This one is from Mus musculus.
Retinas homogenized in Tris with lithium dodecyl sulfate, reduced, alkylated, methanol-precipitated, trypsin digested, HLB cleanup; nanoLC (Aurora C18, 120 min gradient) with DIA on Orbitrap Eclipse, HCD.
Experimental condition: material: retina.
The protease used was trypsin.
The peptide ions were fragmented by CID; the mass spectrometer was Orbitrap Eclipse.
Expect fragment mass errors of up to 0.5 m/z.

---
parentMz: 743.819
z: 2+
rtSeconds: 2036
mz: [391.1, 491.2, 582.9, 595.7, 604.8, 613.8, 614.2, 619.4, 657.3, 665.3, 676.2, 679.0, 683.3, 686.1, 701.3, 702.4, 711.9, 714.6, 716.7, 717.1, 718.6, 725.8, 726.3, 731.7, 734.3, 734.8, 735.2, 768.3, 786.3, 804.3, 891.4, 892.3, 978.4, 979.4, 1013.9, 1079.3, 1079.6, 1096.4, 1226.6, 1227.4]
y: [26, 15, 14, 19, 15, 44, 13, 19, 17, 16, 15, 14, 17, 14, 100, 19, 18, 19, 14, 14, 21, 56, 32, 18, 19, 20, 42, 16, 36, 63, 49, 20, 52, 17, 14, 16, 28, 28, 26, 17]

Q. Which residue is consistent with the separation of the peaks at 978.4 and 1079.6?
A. Observed difference: 101.2. Matching residue: threonine (T). Residue mass: 101.0.

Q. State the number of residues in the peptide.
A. Residue count: 13.

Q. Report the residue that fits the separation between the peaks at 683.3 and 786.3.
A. Gap 103.0: cysteine (C), residue mass 103.0.

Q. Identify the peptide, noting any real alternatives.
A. MEFTSSCPNVSER
Certainty: confident, 99%
Could also be: none in contention

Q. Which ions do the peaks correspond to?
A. 701.3 (y6), 804.3 (y7), 978.4 (y9), 891.4 (y8), 613.8 (y11^2+), 735.2 (prec-H2O^2+), 786.3 (b7), 1096.4 (b10), 1079.6 (y10), 391.1 (y3), 1226.6 (y11), 892.3 (y8 13C), 702.4 (y6 13C), 683.3 (b6), 1227.4 (y11 13C), 665.3 (b6-H2O), 768.3 (b7-H2O), 491.2 (b4-H2O)

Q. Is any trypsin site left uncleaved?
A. Missed sites: 0.

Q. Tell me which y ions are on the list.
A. y3, y6, y7, y8, y9, y10 and y11.

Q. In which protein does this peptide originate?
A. Beta-crystallin A1 (Cryba1, P02525), residues 29 to 41.